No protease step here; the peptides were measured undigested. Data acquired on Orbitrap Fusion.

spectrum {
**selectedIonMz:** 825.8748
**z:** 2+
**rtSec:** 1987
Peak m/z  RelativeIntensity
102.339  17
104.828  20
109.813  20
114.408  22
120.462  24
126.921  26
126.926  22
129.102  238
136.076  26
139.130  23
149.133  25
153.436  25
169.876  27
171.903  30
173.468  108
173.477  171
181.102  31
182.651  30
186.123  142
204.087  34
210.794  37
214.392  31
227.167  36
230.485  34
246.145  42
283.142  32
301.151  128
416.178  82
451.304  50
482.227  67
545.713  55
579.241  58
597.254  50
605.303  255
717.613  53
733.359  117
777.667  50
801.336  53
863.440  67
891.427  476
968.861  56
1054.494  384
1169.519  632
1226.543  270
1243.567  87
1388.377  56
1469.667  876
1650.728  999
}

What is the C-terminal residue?
That is tyrosine (Y).

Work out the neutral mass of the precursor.
The value is 1649.735 Da, the product of (m/z − 1.00728) and 2.

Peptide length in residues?
It has 14 residues.

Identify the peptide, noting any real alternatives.
LRGYDQSAYDGKDY
ID confidence: almost certain, 99%
Close rivals: -

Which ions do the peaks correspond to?
Y immonium 136.076 | GK internal 186.123 | DGK internal 301.151 | y7^2+ 416.178 | y4 482.227 | y5-H2O 579.241 | y5 597.254 | b5 605.303 | b6 733.359 | a8 863.440 | b8 891.427 | b9 1054.494 | b10 1169.519 | b11 1226.543 | b13 1469.667 | parent 1650.728

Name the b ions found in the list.
b5, b6, b8, b9, b10, b11 and b13.

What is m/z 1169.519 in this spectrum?
Ion: b10. m/z: 1169.519. Corresponds to the first 10 residues (LRGYDQSAYD), charge 1+.